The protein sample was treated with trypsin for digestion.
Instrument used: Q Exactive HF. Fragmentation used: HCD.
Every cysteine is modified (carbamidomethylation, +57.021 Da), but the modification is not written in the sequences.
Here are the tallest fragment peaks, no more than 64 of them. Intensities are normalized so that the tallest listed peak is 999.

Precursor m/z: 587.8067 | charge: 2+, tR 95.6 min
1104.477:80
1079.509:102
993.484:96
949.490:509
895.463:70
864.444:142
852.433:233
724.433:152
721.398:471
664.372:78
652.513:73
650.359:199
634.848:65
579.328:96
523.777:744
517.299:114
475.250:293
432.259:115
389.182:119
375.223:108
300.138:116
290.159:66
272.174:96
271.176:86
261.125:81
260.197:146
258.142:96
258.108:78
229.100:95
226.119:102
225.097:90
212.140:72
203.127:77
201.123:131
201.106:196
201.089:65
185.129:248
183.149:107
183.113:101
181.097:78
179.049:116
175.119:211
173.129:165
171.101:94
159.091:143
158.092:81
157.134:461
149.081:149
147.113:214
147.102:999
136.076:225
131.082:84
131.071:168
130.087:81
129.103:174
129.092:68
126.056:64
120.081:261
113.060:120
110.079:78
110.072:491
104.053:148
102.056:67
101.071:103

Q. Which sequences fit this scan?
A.
1) GAPPMAAFGSLR: 0.99

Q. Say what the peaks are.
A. 523.777: y10 2+; 949.490: y9; 721.398: y7; 475.250: y9 2+; 120.081: immonium F; 852.433: y8; 175.119: y1; 650.359: y6; 104.053: immonium M; 300.138: internal-PMA; 432.259: y4; 101.071: a2; 226.119: b3; 579.328: y5; 271.176: y2-NH3; 158.092: y1-NH3

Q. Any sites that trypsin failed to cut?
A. It has none.

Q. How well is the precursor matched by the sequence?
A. The calculated value is m/z 587.8055, and the resulting error is +2.0 ppm.

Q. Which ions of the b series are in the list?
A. b3.